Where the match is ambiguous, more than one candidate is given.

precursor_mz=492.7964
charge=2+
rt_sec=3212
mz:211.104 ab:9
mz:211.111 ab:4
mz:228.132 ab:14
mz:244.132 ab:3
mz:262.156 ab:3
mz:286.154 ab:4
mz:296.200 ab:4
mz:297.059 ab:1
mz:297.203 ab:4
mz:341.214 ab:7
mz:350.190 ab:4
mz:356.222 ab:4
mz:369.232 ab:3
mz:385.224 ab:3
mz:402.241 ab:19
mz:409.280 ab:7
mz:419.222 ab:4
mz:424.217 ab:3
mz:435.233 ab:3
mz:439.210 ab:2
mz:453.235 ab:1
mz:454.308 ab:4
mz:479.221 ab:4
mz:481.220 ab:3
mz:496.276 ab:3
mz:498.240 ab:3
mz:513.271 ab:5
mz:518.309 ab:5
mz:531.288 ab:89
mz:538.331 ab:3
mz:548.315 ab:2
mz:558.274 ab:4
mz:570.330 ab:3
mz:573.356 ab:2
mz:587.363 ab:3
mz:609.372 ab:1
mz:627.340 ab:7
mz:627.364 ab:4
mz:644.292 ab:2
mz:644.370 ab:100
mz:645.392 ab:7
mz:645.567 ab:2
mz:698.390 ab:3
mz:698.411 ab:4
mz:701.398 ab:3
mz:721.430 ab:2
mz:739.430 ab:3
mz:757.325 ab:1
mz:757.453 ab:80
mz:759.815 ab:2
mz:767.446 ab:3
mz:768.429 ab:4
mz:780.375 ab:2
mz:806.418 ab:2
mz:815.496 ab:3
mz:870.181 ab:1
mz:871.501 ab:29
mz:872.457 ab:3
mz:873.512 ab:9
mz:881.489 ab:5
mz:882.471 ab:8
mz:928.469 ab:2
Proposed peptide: LNILEVQR (prob. 99%)
PTMs: none | Monoisotopic mass: 983.5764 Da | Cleavages seen: 5 of 7 | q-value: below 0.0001 | Organism: Flavobacterium johnsoniae | Order not fixed by the main ion series: V6-R8
Matched peaks: 644.370 y5; 531.288 y4; 757.453 y6; 871.501 y7; 402.241 y3; 228.132 b2; 341.214 b3; 627.340 y5-NH3; 513.271 y4-H2O; 211.111 b2-NH3; 454.308 b4; 286.154 y2-NH3; 385.224 y3-NH3

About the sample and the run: Organism of origin: Flavobacterium johnsoniae. Conditions of this sample: medium: CYE medium. Cleaved with trypsin. For these measurements the instrument was timsTOF Pro.